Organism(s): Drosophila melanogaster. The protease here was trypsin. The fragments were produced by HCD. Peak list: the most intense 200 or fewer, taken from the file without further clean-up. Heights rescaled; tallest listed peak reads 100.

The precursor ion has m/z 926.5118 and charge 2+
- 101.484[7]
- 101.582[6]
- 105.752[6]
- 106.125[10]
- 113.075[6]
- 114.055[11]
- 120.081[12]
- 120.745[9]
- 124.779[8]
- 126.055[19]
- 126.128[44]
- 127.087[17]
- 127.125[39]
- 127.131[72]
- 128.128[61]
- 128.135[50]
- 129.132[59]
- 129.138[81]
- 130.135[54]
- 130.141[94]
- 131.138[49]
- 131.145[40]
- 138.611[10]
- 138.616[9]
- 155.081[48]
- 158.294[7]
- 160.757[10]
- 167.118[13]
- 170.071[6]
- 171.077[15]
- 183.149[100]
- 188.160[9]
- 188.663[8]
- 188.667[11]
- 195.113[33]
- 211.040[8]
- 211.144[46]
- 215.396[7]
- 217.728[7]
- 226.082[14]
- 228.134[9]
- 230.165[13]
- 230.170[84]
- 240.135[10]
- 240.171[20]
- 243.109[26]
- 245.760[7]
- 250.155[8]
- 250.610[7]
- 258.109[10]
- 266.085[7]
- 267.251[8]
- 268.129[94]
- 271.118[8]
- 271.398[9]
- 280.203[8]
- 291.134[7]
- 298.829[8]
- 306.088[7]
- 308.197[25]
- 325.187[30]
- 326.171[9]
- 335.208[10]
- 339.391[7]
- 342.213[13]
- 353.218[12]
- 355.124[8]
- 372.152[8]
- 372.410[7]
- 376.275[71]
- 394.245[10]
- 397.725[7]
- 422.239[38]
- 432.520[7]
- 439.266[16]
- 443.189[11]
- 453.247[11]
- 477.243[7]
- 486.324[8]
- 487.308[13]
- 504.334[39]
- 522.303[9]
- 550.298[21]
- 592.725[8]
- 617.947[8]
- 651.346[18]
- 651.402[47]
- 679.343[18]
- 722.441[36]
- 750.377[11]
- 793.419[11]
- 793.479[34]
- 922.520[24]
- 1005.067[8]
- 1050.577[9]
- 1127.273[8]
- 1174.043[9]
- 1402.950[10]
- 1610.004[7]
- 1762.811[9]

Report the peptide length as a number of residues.
Its length is 15 residues.

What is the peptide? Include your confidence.
(+42.01)-AGPLPPLNQEAAFQK(+229.16), probability 0.99

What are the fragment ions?
376.275 → y1
504.334 → y2
651.402 → y3
722.441 → y4
793.479 → y5
922.520 → y6
1050.577 → y7
114.055 → b1
171.077 → b2
268.129 → b3
486.324 → y2-H2O
487.308 → y2-NH3
240.135 → a3
308.197 → internal PLP
325.187 → internal PLN
372.152 → internal NQE
422.239 → internal PPLN
443.189 → internal NQEA
453.247 → internal PLNQ
550.298 → internal PPLNQ
679.343 → internal PPLNQE
120.081 → imm(F)
230.170 → intact tag
126.128 → tag reporter
127.125 → tag reporter
127.131 → tag reporter
128.128 → tag reporter
128.135 → tag reporter
129.132 → tag reporter
129.138 → tag reporter
130.135 → tag reporter
130.141 → tag reporter
131.138 → tag reporter
131.145 → tag reporter

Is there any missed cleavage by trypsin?
It has none.

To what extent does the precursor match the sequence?
Taking 926.5119 as the calculated m/z, the error equals -0.2 ppm.